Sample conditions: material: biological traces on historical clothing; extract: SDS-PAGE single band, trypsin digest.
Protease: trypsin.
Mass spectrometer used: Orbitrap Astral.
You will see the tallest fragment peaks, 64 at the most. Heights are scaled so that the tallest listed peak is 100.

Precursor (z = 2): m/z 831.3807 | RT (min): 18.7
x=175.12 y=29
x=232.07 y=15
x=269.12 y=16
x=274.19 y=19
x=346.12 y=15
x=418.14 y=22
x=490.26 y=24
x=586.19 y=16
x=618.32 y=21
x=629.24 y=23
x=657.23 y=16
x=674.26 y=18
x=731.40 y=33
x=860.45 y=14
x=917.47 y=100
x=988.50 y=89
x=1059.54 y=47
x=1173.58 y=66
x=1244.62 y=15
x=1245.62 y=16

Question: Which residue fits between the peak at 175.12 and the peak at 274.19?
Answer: The gap comes to 99.07. The residue that fits is valine (V), residue mass 99.07.

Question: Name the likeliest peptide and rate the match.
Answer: AGEC[Carbamidomethyl]ANAAGELQSEVR
P(correct): 99%
Other possibilities: nothing close

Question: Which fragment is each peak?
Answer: 917.47 (y(8)+) | 988.50 (y(9)+) | 1173.58 (y(11)+) | 1059.54 (y(10)+) | 731.40 (y(6)+) | 175.12 (y(1)+) | 490.26 (y(4)+) | 418.14 (b(4)+) | 618.32 (y(5)+) | 274.19 (y(2)+) | 674.26 (b(7)+) | 657.23 (b(7)-NH3+) | 1245.62 (y(12)+ M+1) | 586.19 (b(6)-NH3+) | 232.07 (internal C[Carbamidomethyl]A) | 1244.62 (y(12)+) | 346.12 (internal C[Carbamidomethyl]AN) | 860.45 (y(7)+)

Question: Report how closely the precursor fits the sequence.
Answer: -0.4 ppm, based on a calculated m/z of 831.3810.

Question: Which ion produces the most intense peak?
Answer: mz=917.47; ion=y(8)+; description=the last 8 residues (GELQSEVR), charge 1+

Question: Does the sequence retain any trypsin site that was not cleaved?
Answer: Missed sites: 0.